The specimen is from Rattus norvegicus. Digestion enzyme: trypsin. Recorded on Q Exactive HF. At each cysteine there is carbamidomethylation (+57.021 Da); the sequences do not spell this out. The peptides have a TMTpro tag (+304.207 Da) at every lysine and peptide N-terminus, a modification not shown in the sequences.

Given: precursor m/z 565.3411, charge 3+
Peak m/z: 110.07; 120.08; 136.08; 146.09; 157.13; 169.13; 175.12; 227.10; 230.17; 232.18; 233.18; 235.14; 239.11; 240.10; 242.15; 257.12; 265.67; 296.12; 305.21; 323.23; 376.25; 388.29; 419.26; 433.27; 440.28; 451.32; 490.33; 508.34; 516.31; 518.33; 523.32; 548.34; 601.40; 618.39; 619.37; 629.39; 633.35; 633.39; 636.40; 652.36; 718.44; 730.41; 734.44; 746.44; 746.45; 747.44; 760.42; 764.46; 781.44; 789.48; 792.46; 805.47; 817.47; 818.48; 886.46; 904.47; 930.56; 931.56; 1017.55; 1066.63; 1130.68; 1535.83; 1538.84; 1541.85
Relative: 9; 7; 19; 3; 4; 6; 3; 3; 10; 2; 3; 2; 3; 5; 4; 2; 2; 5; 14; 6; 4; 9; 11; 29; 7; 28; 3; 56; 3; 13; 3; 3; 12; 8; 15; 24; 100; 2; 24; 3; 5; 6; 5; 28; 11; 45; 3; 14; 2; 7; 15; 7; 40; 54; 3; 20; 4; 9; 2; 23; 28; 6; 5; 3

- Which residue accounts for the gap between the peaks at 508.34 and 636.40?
  The distance between the peaks is 128.06, which fits the residue mass of glutamine (Q), 128.06.

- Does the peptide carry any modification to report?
  No, there is none to report.

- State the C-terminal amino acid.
  Lysine, written K.

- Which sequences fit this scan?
  NVDLAIQQGK, near certain

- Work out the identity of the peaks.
  242.15 [int(IQ)], 257.12 [int(QQ)], 305.21 [cleaved tag], 419.26 [b_1], 451.32 [y_1], 490.33 [a_2], 508.34 [y_2], 518.33 [b_2], 618.39 [y_3-H2O], 619.37 [y_3-NH3], 633.35 [b_3], 636.40 [y_3], 718.44 [a_4], 746.44 [b_4], 746.45 [y_4-H2O], 747.44 [y_4-NH3], 764.46 [y_4], 789.48 [a_5], 817.47 [b_5], 930.56 [b_6], 931.56 [y_6-NH3]

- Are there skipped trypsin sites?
  It has none.

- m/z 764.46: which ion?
  The peak at m/z 764.46 belongs to y_4, i.e. the last 4 residues (QQGK), charge 1+.